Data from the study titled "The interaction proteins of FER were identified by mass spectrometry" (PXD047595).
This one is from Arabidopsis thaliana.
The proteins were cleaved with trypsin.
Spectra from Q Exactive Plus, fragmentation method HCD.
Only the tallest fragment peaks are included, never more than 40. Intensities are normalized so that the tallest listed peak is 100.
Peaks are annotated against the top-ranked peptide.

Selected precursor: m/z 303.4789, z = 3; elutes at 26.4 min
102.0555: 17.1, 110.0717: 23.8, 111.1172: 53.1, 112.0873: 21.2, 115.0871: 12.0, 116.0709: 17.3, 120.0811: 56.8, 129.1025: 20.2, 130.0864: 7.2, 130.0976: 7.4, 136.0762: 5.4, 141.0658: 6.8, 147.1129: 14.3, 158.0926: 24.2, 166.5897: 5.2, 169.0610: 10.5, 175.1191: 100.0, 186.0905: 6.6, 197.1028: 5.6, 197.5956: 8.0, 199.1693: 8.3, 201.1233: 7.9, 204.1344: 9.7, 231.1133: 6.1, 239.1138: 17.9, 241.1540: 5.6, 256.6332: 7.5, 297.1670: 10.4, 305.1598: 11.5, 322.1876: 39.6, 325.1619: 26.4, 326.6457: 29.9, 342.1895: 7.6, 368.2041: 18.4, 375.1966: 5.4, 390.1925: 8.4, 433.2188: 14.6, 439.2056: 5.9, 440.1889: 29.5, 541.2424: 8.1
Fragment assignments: 175.1191 -> y1+; 322.1876 -> y2+; 390.1925 -> y6++; 158.0926 -> y1-NH3+; 305.1598 -> y2-NH3+; 433.2188 -> y3-H2O+; 169.0610 -> b2-H2O+; 325.1619 -> b3-H2O+; 440.1889 -> b4-H2O+; 102.0555 -> a1+; 112.0873 -> imm(R-NH3); 120.0811 -> imm(F)
Best candidate: EGRDEFR, probability 95%
PTMs: none; Chemical formula: C37H57N13O14; Cleavage: one end was not made by the enzyme; Stretches of unproven order: G2-E5